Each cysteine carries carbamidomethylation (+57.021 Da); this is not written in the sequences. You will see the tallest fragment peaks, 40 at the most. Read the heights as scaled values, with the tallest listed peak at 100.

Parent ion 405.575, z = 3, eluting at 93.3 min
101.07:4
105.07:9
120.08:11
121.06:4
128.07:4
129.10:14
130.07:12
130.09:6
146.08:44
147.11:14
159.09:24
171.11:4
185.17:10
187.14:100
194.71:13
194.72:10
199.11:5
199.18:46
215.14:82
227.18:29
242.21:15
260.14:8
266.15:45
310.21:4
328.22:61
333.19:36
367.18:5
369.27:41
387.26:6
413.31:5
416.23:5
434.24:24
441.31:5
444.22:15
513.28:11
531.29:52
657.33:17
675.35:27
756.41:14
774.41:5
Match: TLLLVGSPTWK
Confidence: 99%
Formula: C58H95N13O15
Calculated mass: 1213.7071 Da
Explained intensity: 75%
Backbone bonds with an ion: 8 of 10
Protein: Phosphatidylinositol-glycan-specific phospholipase D (GPLD1, P80108)
Species: Homo sapiens
Order not fixed by the main ion series: T1-L2, G6-S7
Assignments: y1-H2O = 129.10, y1-NH3 = 130.09, y1 = 147.11, imm W = 159.09, internal-PT-CO = 171.11, a2 = 187.14, internal-PT = 199.11, internal-LL-CO = 199.18, b2 = 215.14, internal-LL = 227.18, y4 2+ = 266.15, b3-H2O = 310.21, b3 = 328.22, y2 = 333.19, a4 = 413.31, y3-H2O = 416.23, y3 = 434.24, b4 = 441.31, y4-H2O = 513.28, y4 = 531.29, y6-H2O = 657.33, y6 = 675.35, y7-H2O = 756.41, y7 = 774.41

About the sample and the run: The sample is from Homo sapiens. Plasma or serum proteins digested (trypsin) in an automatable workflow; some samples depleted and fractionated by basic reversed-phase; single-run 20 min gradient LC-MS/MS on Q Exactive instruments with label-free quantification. Sample details: extract: depleted plasma, basic reversed-phase peptide fraction; fraction: 8. Proteolysis was carried out with trypsin. Ion dissociation was performed by HCD.